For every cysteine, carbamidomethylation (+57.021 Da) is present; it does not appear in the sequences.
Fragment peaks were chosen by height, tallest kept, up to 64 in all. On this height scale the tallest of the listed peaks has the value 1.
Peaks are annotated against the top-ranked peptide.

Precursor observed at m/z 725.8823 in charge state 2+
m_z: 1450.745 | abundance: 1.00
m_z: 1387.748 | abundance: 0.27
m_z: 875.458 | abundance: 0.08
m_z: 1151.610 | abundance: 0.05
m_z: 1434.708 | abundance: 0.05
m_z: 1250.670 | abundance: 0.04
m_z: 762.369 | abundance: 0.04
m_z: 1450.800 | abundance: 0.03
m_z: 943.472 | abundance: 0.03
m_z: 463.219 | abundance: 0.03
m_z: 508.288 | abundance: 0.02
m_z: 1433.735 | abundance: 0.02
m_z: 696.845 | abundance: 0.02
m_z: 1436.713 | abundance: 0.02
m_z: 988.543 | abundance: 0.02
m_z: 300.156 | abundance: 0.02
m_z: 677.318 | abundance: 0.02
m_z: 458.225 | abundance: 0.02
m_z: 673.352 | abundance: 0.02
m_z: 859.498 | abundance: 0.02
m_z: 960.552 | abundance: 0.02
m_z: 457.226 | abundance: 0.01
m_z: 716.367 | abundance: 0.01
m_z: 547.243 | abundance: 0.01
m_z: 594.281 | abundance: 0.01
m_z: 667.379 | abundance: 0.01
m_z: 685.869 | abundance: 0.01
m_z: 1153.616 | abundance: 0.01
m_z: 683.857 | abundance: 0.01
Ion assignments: 547.243 y5 | 762.369 y7 +SK | 875.458 y8 +L | 988.543 y9 +I | 1151.610 y10 +Y | 1250.670 y11 +V | 300.156 b3 +AEV | 463.219 b4 +Y | 1450.745 precursor
Putative peptide: AEVYILSKEEGGR
Assignment confidence: fairly high, 90%
Modified residues: none | Error: +2.5 ppm | Intensity explained: 67% | Backbone bonds with an ion: 6 of 12 | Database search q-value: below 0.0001 | Protein: Elongation factor Tu (tuf, A0A3M7TJ53) | Order taken from the database: A1-E2, S7-K8, E9-R13

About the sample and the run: The sample is from Chryseobacterium nematophagum. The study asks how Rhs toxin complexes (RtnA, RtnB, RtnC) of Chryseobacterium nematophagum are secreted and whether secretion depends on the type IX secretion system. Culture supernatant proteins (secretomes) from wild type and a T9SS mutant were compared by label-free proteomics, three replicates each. For digestion, trypsin was used. Tandem mass spectra were obtained on timsTOF HT.